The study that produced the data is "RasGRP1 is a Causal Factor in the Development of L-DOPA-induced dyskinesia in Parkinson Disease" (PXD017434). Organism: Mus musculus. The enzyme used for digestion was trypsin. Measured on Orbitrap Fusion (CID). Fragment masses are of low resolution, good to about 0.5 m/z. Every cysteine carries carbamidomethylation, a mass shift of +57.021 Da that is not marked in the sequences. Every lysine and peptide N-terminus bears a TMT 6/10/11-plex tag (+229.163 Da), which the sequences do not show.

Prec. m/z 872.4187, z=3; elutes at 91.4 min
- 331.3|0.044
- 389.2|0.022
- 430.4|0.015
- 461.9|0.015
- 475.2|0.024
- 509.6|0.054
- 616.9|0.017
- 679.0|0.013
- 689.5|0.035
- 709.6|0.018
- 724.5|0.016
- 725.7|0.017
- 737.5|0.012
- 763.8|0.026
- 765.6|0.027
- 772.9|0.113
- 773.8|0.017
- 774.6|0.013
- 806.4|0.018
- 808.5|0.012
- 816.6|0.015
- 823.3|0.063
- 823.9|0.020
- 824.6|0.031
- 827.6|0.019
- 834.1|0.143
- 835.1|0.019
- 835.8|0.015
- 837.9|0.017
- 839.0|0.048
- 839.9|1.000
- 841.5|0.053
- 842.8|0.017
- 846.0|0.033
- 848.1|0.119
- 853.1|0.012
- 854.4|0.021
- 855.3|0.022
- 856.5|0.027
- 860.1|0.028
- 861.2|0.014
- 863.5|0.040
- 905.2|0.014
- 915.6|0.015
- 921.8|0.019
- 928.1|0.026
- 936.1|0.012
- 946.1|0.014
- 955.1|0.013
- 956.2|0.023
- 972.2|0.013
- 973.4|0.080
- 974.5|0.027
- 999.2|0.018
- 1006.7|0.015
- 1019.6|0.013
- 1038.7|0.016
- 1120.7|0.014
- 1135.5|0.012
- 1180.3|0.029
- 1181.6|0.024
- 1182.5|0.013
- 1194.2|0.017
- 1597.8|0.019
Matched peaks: prec-H3PO4+++ at 839.9; y11++ at 772.9; b7-H3PO4+ at 973.4; y3++ at 331.3; b4+ at 689.5; y12++ at 856.5; b7-H3PO4+ iso1 at 974.5
Likeliest peptide: MQAESQS[Phospho]PTNVDLEDKER
Reliability: 0.65
Competing matches: MQAES[Phospho]QSPTNVDLEDKER, 0.35
Observed mass: 2614.234 Da